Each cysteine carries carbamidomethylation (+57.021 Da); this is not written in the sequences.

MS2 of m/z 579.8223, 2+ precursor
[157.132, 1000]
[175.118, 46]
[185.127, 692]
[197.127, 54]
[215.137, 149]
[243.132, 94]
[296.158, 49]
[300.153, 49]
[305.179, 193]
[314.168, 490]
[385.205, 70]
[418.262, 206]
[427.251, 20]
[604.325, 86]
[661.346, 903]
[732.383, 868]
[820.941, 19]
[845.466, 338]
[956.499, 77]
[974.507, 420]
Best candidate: AIELAGGELGTK
Confidence in the match: 0.99
Modifications: none; Chemical formula: C50H87N13O18; Calculated monoisotopic mass: 1157.6292 Da; Matched intensity: 97%; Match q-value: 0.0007; Neutral mass: 1157.630 Da; Order not fixed by the main ion series: A1-I2, G7-E8, G10-K12
Fragment matches:
157.132	a2
661.346	y7
732.383	y8
185.127	b2
314.168	b3
974.507	y10
845.466	y9
418.262	y4
305.179	y3
215.137	internal-IE-CO
243.132	internal-IE
604.325	y6
956.499	y10-H2O
300.153	internal-GEL
296.158	b3-H2O
427.251	b4

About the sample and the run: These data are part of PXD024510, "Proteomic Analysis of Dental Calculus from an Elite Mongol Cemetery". Sample details: organism: Homo sapiens; material: dental calculus (archaeological); extract: SP3 protein extraction, trypsin digest. Proteins were proteolysed with trypsin. The spectra were recorded on Q Exactive.